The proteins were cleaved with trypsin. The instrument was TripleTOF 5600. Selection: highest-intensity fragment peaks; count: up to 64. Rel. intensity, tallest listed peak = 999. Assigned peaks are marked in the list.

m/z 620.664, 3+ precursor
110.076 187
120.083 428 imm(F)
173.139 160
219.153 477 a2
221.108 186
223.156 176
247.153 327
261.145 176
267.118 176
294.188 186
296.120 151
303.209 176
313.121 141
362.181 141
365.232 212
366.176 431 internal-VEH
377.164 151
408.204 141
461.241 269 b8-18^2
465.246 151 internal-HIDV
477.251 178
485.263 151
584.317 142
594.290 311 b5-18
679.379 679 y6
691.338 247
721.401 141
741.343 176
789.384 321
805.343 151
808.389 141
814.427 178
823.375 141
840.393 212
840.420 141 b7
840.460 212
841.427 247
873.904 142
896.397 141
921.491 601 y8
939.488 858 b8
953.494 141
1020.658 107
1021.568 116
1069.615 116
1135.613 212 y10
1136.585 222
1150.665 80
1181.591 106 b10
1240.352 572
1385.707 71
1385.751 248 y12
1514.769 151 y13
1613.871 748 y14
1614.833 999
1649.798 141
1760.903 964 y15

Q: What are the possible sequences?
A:
#1 VFVEHIDVLENSLAFK (confidence 98%)

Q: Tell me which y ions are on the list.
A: y6, y8, y10, y12, y13, y14 and y15.